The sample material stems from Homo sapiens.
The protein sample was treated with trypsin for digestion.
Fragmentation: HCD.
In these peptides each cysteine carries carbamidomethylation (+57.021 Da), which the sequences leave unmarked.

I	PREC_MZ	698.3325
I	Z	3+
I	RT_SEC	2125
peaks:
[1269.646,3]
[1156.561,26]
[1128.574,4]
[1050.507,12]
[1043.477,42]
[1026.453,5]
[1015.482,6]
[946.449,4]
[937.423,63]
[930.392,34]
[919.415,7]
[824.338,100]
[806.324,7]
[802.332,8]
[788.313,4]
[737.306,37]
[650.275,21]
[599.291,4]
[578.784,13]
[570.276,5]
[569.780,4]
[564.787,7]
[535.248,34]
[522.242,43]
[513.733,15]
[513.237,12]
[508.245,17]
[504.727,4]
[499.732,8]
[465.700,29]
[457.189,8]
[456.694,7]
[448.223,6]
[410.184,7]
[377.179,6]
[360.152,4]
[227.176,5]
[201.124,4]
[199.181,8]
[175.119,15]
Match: NSEGRQ(deam)EQLLLSSDSASDR - medium; else N(deam)SEGRQEQLLLSSDSASDR - very low
Precursor neutral mass: 2091.976 Da
Labelled peaks, assuming the first:
  175.12 y1
  199.18 int. LL-28
  201.12 int. LS
  227.18 int. LL
  360.15 y3-17
  377.18 y3
  456.69 b8-18^2
  457.19 b8-17^2
  465.70 b8^2
  513.24 b9-18^2
  513.73 b9-17^2
  522.24 b9^2
  535.25 y5
  569.78 b10-18^2
  570.28 b10-17^2
  578.78 b10^2
  650.28 y6
  737.31 y7
  802.33 b7
  806.32 y8-18
  824.34 y8
  919.42 y9-18
  930.39 b8
  937.42 y9
  946.45 y17^2
  1015.48 a9
  1026.45 b9-17
  1043.48 b9
  1050.51 y10
  1156.56 b10
  1269.65 b11